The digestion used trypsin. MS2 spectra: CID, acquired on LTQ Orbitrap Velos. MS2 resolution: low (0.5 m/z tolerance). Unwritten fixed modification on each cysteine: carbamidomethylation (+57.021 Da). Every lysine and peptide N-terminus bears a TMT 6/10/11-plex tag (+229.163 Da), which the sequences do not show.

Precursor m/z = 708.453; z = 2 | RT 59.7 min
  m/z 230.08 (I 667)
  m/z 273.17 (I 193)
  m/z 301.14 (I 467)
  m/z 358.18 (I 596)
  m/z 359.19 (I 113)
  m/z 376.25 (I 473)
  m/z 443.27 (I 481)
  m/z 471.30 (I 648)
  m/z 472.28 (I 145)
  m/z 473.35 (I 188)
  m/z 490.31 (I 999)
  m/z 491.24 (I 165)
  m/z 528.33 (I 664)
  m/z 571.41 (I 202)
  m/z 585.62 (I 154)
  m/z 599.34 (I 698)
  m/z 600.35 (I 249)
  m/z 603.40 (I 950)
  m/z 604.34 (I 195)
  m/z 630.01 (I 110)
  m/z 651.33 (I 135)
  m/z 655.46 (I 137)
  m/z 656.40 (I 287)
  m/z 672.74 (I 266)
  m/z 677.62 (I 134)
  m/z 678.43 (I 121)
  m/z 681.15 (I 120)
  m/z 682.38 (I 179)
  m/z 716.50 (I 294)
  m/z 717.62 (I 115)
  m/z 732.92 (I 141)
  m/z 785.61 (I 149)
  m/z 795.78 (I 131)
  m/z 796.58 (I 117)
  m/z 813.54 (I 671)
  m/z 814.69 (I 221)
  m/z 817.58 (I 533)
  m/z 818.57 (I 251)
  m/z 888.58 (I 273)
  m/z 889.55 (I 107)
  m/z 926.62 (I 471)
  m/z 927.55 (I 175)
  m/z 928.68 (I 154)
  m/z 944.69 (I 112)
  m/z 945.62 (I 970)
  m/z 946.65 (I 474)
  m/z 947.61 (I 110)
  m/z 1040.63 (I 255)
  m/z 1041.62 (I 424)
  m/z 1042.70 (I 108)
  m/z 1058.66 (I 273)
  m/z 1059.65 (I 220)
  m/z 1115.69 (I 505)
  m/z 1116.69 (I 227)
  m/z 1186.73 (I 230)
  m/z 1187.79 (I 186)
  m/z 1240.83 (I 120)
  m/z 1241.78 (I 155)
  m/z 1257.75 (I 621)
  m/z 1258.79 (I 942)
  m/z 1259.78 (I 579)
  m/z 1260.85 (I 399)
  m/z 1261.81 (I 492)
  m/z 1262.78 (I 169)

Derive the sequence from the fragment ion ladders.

Precursor m/z 708.453, charge 2+, neutral mass 1414.891 Da.

We read the y series from the C-terminus, starting from water plus a proton (19.018):
y1 376.25: +357.23 = K(+229.16)
y2 490.31: +114.06 = N
y3 603.40: +113.09 = L/I
y4 716.50: +113.10 = L/I
y5 817.58: +101.08 = T
y6 888.58: +71.00 = A
y7 945.62: +57.04 = G
y8 1058.66: +113.04 = L/I
y9 1115.69: +57.03 = G
Step from the final y ion to the whole peptide (MH+): 300.21 = A with the terminal +229.16

Reading the b ions from the N-terminus, with a proton (1.007) as the start:
b1 301.14: +300.13 = A with the terminal +229.16
b2 358.18: +57.04 = G
b3 471.30: +113.12 = L/I
b4 528.33: +57.03 = G
b5 599.34: +71.01 = A
b7 813.54: +214.20 = a gap that could be D + V, or L/I + T
b8 926.62: +113.08 = L/I
b9 1040.63: +114.01 = N
From the end of the b ladder to the whole peptide (MH+, less water): 357.26 = K(+229.16)

We match the spectrum to AGLGATLLNK, calculated mass 1414.891 Da. Telling L from I takes more than these masses.

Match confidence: confident, 99%
Fragment matches:
mz,ion
273.17,a1
301.14,b1
358.18,b2
376.25,y1
443.27,a3
471.30,b3
473.35,y7(2+) or y2-NH3
490.31,y2
491.24,y2+i
528.33,b4
571.41,a5
599.34,b5
600.35,b5+i
603.40,y3
604.34,y3+i
682.38,b6-H2O
716.50,y4
717.62,y4+i
813.54,b7
814.69,b7+i
817.58,y5
818.57,y5+i
888.58,y6
889.55,y6+i
926.62,b8
945.62,y7
946.65,y7+i
1040.63,b9
1058.66,y8
1059.65,y8+i
1115.69,y9
1116.69,y9+i